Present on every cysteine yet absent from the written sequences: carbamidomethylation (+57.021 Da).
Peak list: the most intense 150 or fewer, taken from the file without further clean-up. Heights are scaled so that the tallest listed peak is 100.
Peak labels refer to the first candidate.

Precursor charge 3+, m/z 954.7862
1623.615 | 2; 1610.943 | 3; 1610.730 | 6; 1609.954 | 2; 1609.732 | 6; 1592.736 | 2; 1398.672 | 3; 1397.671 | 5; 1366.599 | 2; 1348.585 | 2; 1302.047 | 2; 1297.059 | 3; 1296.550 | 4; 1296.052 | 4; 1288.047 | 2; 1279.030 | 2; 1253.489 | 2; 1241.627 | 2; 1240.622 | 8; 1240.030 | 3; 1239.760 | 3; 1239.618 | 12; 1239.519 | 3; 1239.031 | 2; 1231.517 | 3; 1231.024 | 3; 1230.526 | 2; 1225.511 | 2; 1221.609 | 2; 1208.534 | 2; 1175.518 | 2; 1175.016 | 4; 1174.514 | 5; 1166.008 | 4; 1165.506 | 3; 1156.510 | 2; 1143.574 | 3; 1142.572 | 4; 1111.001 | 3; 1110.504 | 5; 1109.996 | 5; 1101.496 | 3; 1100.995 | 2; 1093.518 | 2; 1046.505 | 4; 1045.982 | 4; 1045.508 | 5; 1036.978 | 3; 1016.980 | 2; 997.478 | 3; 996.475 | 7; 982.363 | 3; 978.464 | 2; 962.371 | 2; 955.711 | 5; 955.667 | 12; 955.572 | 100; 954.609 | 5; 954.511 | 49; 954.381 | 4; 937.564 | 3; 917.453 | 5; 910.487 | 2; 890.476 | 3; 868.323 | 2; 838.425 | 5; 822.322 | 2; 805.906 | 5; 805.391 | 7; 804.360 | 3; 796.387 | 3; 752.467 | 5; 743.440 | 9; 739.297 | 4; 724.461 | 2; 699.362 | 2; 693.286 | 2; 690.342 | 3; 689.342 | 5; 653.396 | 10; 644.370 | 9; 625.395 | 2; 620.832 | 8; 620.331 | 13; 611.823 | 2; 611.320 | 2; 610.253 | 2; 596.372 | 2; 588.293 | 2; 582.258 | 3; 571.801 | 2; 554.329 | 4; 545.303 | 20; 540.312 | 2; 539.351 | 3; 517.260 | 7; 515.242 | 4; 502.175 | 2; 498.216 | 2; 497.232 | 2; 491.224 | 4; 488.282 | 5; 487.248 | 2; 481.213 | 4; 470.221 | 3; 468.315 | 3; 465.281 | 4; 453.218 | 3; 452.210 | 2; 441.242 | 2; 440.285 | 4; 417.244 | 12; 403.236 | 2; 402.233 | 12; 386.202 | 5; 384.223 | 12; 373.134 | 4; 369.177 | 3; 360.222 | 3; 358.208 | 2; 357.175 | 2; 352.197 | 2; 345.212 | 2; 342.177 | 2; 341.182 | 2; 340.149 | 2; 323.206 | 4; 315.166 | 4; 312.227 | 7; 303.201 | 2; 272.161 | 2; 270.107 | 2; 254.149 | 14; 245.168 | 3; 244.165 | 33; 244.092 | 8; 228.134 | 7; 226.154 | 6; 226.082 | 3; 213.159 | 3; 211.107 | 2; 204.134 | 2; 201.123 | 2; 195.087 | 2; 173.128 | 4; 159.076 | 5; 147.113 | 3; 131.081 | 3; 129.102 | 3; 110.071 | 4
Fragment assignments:
y1: 147.113
y2: 244.165
y3: 345.212
y4: 402.233
y5: 517.260
y6: 588.293
y7: 689.342
y9: 917.453
y11^2: 571.801
y12^2: 620.331
y14^2: 699.362
y21^2: 1045.508
b2: 159.076
b3: 272.161
b4: 386.202
b5: 515.242
y1-18: 129.102
y2-18: 226.154
y4-18: 384.223
y12-18^2: 611.320
y12-17^2: 611.823
b3-18: 254.149
b4-17: 369.177
b5-18: 497.232
b5-17: 498.216
a2: 131.081
a4: 358.208
a5: 487.248
internal AN[+0.9840]G: 244.092
internal PDG: 270.107
internal SLN: 315.166
internal PPK: 323.206
internal LNE: 357.175
internal NEE: 373.134
internal NEEE: 502.175
Imm-H: 110.071
y2 M+1: 245.168
y4 M+1: 403.236
y12^2 M+1: 620.832
y7 M+1: 690.342
Matches:
1. ASLNEEEGTQGHPDGTPPKLDTAN[+0.9840]GTPK (0.99)
Modified residues: deamidation on N24; Chemical formula: C119H188N34O48; Source protein: Pro-interleukin-16 (IL16, Q14005); Taxon: Homo sapiens; Observed mass: 2861.337 Da; Stretches of unproven order: A1-S2, G8-D14, G15-T16, P18-K19, L20-D21

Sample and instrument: Material from Homo sapiens was analysed. Sample details: clinical group: histologically normal; time: adult; material: CD8+ T cells; extract: basic reversed-phase peptide fractionation; method: basic reversed-phase fractionation, LTQ Orbitrap Elite; fraction: 17. Dissociation method: HCD.